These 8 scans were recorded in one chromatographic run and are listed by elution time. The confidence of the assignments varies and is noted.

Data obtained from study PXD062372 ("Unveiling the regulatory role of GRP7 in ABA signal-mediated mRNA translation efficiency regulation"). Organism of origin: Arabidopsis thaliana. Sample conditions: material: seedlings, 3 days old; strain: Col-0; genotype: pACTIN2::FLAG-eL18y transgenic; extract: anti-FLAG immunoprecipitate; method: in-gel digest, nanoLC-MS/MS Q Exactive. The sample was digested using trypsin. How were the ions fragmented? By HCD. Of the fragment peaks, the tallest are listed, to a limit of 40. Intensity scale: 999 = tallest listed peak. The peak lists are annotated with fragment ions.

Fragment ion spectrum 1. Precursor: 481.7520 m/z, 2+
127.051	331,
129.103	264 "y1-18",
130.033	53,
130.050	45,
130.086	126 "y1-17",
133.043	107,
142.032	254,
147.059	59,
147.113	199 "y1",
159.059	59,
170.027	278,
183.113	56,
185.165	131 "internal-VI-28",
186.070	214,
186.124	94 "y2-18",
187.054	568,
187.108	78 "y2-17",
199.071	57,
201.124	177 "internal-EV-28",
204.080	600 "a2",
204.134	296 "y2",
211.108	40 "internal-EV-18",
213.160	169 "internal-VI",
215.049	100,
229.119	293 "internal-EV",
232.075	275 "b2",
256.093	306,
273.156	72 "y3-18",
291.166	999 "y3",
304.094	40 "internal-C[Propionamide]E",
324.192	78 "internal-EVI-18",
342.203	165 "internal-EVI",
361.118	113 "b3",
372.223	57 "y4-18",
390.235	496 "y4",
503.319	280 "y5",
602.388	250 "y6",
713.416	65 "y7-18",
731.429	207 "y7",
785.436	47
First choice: GC[Propionamide]EVIVSGK (75%); else something unlisted (25%)

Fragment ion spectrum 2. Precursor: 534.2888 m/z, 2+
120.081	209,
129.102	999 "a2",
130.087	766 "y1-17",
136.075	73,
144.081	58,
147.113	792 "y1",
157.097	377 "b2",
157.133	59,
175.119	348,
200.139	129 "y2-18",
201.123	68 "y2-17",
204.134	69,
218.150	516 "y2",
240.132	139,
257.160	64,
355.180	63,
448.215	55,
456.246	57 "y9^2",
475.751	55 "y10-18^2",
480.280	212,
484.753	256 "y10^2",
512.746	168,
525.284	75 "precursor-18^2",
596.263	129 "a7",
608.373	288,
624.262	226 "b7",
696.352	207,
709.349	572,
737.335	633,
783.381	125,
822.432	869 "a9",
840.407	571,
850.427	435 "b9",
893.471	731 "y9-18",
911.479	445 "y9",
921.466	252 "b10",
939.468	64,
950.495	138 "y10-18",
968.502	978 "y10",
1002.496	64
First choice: VGSSEAALLAK plus a sodium ion in place of a proton (+21.982 Da), site not determined (90%)

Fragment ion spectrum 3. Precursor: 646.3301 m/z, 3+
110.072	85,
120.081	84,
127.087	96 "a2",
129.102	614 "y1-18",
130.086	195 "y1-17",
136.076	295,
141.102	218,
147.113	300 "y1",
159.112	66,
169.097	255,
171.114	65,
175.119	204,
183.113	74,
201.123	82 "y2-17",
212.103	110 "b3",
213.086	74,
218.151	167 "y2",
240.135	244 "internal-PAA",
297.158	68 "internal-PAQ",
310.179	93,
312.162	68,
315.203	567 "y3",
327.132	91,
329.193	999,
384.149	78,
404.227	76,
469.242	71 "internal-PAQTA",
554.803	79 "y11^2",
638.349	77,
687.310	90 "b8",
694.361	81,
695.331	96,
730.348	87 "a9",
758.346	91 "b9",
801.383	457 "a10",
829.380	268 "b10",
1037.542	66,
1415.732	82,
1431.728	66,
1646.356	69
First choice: GPGGDIPAAAPPAQTAEVPAK and a sodium ion in place of a proton (+21.982 Da), position not fixed by the fragments (40%); else something unlisted (60%)

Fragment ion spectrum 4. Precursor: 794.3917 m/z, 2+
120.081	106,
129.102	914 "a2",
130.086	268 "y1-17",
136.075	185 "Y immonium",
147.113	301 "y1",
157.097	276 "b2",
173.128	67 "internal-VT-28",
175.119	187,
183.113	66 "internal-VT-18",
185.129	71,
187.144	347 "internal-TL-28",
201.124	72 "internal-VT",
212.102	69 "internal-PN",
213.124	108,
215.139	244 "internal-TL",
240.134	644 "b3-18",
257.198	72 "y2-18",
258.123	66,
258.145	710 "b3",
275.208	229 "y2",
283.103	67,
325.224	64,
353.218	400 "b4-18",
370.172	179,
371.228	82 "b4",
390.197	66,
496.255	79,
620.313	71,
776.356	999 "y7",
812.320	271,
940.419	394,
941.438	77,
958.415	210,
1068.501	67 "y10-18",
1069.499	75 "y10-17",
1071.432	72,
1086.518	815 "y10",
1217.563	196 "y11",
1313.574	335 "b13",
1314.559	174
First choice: GVTLMPNVGYGSDKK with a sodium ion in place of a proton (+21.982 Da) (unlocalised) (90%)

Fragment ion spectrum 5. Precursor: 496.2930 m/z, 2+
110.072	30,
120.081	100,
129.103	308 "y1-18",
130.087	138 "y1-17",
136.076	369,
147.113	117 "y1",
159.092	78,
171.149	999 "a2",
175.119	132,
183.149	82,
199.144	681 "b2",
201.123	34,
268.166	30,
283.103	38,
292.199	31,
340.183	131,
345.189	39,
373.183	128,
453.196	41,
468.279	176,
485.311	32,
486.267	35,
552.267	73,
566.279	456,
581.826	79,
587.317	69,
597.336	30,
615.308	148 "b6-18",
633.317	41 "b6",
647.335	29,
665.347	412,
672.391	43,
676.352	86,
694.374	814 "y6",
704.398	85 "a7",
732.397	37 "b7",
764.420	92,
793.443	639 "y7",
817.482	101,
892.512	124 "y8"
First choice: VVVPESVLK plus a sodium ion in place of a proton (+21.982 Da), site not determined (90%)

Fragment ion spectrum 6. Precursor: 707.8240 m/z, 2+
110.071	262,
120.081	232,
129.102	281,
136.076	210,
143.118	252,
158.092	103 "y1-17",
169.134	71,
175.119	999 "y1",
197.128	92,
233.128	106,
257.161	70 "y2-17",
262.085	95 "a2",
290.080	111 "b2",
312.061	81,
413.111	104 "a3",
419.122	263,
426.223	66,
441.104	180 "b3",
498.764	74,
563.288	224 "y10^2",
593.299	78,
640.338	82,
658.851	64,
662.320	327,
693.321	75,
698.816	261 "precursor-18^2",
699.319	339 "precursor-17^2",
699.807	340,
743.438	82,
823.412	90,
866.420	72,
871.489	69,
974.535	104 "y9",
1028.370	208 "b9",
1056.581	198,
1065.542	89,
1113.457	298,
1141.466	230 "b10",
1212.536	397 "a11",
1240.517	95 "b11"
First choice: C[Carbamidomethyl]EEIC[Carbamidomethyl]LSGGLVR with a sodium ion in place of a proton (+21.982 Da) (unlocalised) (35%); else something unlisted (65%)

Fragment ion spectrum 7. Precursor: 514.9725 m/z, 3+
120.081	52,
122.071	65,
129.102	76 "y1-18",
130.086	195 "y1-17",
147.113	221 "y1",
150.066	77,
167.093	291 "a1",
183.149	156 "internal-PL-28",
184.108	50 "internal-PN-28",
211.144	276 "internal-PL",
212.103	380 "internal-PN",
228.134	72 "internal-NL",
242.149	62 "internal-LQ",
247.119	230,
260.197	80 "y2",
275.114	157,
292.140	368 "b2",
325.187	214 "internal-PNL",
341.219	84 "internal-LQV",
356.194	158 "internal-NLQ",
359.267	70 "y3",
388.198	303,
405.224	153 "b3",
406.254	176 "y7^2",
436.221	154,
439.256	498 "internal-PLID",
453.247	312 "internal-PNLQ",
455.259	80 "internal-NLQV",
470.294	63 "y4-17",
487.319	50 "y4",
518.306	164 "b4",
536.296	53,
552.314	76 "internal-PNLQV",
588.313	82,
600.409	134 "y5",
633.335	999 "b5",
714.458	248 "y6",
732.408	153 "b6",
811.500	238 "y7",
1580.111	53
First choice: H[Carbamidomethyl]PLIDVPNLQVIK (65%); else [Carbamidomethyl]-HPLIDVPNLQVIK (10%); else something unlisted (25%)

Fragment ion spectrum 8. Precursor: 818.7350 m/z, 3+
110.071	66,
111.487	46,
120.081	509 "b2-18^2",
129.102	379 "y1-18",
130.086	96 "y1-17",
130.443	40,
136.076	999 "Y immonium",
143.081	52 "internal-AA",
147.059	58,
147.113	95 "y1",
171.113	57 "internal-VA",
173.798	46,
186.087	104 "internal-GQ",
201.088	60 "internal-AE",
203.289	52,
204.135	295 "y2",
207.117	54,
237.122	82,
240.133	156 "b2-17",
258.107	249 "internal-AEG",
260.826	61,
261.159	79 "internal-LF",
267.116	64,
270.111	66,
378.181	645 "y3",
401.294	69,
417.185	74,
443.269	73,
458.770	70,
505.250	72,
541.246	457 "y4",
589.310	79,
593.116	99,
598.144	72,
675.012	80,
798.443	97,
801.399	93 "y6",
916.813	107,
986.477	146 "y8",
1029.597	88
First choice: QKELFVAAEGMYTGQFLYC[Propionamide]GK (40%); else something unlisted (60%)